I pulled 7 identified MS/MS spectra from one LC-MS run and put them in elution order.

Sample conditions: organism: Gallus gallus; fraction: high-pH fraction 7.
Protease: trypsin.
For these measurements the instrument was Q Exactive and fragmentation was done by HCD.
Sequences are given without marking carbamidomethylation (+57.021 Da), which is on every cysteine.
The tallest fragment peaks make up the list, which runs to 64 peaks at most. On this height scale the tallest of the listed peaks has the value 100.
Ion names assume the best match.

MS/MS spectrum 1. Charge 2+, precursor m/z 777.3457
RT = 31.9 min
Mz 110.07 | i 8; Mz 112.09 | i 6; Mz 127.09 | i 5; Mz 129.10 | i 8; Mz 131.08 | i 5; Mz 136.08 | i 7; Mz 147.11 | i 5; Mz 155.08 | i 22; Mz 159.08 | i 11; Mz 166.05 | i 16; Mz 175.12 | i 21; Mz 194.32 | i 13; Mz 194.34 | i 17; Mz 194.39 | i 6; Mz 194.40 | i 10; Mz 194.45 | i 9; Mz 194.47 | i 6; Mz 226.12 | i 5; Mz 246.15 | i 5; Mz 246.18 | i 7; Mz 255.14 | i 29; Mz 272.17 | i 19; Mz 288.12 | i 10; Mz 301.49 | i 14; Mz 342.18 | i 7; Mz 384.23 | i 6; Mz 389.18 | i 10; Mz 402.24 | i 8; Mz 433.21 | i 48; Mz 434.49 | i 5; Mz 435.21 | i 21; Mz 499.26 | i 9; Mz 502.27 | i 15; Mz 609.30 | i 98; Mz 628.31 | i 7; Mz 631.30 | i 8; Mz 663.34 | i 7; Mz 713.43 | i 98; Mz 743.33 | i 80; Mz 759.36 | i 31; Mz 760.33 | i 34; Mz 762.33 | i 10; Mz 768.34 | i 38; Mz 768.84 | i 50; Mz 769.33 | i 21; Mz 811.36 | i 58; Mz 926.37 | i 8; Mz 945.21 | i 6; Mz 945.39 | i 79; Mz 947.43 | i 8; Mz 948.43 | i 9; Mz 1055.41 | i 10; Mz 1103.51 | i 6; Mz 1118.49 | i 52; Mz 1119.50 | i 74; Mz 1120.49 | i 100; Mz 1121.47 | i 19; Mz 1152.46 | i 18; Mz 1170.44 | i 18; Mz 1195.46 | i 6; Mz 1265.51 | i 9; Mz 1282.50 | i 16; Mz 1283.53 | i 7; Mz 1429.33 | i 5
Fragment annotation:
175.12,y1
272.17,y2
609.30,y5
811.36,y7
926.37,y8
1055.41,y9
1170.44,y10
384.23,b3
499.26,b4
628.31,b5
743.33,b6
945.39,b8
1282.50,b11
255.14,y2-17
342.18,y3-17
1152.46,y10-18
1265.51,b11-17
768.34,parent-18^2
768.84,parent-17^2
112.09,immonium R-17
136.08,immonium Y
Rank 1: LNRDEDSDSYSPR
Estimated probability: 99%

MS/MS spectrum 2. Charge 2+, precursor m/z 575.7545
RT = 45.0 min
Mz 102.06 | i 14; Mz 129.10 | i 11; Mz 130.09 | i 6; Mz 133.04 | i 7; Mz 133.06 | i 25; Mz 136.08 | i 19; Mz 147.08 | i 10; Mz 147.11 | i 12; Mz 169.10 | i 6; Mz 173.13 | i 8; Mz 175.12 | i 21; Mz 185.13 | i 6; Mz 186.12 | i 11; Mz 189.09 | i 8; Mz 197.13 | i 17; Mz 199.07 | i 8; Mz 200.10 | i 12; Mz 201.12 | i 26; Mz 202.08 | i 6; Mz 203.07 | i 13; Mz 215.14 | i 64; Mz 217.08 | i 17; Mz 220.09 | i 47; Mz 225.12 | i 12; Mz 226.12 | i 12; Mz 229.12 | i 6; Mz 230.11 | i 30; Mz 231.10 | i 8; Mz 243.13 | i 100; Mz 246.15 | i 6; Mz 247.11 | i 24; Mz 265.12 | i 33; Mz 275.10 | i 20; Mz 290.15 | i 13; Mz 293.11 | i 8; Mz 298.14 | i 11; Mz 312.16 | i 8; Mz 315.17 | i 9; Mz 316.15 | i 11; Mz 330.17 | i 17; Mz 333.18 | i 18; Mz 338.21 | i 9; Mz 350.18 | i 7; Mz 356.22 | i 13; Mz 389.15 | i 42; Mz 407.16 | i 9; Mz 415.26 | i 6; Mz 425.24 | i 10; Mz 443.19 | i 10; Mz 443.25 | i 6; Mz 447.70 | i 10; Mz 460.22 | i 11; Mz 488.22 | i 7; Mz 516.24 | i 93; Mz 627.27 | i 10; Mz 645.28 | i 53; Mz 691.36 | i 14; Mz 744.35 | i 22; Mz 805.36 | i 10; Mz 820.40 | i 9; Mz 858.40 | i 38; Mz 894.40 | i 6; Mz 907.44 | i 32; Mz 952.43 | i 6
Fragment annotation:
175.12,y1
290.15,y2
516.24,y4
645.28,y5
744.35,y6
858.40,y7
293.11,b2
407.16,b3
627.27,y5-18
275.10,b2-18
389.15,b3-18
488.22,b4-18
102.06,a1
265.12,a2
136.08,immonium Y
Rank 1: EYNVEPEDR
Estimated probability: 99%

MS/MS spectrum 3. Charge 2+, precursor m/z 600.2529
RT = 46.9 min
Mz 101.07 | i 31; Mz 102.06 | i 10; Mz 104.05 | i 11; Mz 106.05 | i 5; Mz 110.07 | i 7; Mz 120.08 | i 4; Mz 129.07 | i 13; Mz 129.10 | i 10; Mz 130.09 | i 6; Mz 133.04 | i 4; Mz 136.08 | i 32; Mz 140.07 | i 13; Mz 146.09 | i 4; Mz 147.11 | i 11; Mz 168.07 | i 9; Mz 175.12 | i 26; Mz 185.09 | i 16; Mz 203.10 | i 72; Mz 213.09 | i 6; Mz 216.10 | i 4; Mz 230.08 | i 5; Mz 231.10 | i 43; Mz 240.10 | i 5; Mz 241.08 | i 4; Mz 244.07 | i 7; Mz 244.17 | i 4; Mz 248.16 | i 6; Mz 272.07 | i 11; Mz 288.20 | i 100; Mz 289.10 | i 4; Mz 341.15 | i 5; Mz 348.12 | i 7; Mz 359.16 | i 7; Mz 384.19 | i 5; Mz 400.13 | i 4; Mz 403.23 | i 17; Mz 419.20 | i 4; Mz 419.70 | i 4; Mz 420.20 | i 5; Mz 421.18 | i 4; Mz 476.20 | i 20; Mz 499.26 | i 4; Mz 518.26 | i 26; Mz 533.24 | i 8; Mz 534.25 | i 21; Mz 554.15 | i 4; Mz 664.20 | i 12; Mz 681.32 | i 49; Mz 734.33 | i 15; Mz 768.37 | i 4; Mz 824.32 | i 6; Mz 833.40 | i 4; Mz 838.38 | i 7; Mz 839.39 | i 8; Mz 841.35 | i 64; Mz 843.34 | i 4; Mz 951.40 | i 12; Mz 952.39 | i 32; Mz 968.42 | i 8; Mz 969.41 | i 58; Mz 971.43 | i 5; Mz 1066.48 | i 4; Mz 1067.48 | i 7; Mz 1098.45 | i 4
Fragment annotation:
175.12,y1
288.20,y2
403.23,y3
518.26,y4
681.32,y5
841.35,y6
421.18,y6^2
969.41,y7
1098.45,y8
231.10,b2
359.16,b3
824.32,y6-17
951.40,y7-18
952.39,y7-17
476.20,y7-18^2
213.09,b2-18
341.15,b3-18
203.10,a2
289.10,int(QC)
554.15,int(CYDD)
101.07,immonium Q
102.06,immonium E
133.04,immonium C(cam)
136.08,immonium Y
Rank 1: TEQCYDDIR
Estimated probability: 99%

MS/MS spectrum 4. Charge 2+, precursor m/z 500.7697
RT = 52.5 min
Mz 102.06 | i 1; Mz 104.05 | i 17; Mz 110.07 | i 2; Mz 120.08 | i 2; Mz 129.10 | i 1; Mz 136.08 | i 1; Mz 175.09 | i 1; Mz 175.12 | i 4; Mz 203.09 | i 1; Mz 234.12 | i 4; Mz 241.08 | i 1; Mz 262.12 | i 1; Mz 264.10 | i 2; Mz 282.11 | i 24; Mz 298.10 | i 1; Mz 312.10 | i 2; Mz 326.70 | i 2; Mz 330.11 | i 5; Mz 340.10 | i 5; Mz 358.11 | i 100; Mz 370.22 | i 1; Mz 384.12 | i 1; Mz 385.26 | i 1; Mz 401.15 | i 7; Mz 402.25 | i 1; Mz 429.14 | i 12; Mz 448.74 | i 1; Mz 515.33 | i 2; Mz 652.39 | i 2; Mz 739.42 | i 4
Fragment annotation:
175.12,y1
402.25,y3
515.33,y4
652.39,y5
326.70,y5^2
739.42,y6
370.22,y6^2
262.12,b2
234.12,a2
110.07,immonium H
120.08,immonium F
Rank 1: NFSHLVQR
Estimated probability: 90%

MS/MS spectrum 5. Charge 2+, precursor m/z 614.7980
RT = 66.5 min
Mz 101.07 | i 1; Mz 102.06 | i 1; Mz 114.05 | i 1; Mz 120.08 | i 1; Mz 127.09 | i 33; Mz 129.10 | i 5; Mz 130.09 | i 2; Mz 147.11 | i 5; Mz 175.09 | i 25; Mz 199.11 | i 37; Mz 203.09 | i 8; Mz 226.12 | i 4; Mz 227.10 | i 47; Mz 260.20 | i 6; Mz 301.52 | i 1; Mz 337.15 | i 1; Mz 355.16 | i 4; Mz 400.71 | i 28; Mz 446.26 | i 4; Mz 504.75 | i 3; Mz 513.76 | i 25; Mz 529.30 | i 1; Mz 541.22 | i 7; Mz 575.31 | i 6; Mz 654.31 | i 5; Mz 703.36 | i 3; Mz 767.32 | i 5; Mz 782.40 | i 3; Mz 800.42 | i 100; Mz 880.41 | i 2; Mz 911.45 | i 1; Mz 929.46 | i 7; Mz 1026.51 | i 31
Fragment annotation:
147.11,y1
260.20,y2
446.26,y4
575.31,y5
703.36,y6
800.42,y7
400.71,y7^2
929.46,y8
1026.51,y9
513.76,y9^2
203.09,b2
129.10,y1-18
130.09,y1-17
782.40,y7-18
911.45,y8-18
504.75,y9-18^2
175.09,a2
199.11,int(PE-28)
226.12,int(PQ)
227.10,int(PE)
337.15,int(EPQ-18)
355.16,int(EPQ)
541.22,int(PQEGE)
654.31,int(PQEGEL)
101.07,immonium Q
102.06,immonium E
Rank 1: AMPEPQEGELK
Estimated probability: 99%

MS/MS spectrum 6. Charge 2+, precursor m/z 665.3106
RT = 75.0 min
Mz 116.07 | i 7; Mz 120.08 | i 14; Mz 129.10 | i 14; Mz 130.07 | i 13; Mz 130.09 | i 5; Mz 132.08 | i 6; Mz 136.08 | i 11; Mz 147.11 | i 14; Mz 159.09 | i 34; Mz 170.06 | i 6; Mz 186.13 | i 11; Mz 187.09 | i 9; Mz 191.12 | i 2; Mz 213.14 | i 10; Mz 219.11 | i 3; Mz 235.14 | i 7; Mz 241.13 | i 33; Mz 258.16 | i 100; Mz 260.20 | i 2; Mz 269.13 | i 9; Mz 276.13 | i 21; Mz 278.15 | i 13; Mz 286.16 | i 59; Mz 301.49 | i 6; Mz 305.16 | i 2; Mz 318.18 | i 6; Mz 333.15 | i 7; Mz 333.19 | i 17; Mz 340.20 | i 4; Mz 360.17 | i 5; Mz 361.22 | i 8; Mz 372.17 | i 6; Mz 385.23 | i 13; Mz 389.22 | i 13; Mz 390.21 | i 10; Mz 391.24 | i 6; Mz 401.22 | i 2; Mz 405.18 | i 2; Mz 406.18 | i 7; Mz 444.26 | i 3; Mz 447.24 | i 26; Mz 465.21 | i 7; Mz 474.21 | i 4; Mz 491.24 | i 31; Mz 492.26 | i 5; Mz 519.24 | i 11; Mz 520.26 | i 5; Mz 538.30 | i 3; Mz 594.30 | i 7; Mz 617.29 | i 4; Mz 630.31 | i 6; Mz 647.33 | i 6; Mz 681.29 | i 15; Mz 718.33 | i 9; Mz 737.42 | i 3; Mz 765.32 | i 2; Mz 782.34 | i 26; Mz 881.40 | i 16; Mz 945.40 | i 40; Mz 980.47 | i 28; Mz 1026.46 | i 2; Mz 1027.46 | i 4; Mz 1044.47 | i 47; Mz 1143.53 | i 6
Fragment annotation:
147.11,y1
318.18,y3
465.21,y4
681.29,y6
782.34,y7
945.40,y8
1044.47,y9
1143.53,y10
286.16,b2
385.23,b3
129.10,y1-18
130.09,y1-17
401.22,y4-64
617.29,y6-64
718.33,y7-64
765.32,y7-17
881.40,y8-64
980.47,y9-64
1026.46,y9-18
258.16,a2
136.08,immonium Y
159.09,immonium W
Rank 1: WVVYTSEM[+15.9949]NGK
Estimated probability: 99%

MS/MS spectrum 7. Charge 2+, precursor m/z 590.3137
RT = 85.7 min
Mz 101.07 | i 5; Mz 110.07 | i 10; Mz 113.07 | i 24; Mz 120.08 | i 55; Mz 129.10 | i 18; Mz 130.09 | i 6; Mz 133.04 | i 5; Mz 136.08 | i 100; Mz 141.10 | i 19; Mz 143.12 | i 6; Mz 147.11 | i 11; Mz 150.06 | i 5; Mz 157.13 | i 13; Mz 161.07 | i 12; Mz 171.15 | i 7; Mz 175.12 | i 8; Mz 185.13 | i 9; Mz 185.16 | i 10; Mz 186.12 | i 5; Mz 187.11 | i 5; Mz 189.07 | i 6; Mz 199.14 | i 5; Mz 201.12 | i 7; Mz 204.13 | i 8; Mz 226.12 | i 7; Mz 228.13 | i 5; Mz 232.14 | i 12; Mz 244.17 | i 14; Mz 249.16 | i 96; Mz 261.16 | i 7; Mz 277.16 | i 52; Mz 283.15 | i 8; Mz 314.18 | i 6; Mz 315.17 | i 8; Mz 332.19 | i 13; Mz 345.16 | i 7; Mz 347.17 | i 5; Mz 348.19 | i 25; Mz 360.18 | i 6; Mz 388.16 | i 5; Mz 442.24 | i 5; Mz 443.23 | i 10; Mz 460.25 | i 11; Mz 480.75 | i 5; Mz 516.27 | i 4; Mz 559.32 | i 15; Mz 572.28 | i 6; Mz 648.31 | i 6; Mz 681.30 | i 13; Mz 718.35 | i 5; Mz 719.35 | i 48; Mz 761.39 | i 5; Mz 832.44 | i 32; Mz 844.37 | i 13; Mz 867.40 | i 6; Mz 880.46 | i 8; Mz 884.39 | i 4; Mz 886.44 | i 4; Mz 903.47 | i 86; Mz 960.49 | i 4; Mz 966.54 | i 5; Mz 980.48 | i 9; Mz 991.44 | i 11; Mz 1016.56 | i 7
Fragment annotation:
147.11,y1
204.13,y2
332.19,y3
460.25,y4
559.32,y5
719.35,y6
360.18,y6^2
832.44,y7
903.47,y8
1016.56,y9
277.16,b2
348.19,b3
129.10,y1-18
130.09,y1-17
186.12,y2-18
187.11,y2-17
314.18,y3-18
315.17,y3-17
442.24,y4-18
443.23,y4-17
249.16,a2
157.13,int(LA-28)
185.13,int(LA)
228.13,int(VQ)
345.16,int(ALC)
388.16,int(CVQ)
101.07,immonium Q
133.04,immonium C(cam)
136.08,immonium Y
Rank 1: YLALCVQQGK
Estimated probability: 99%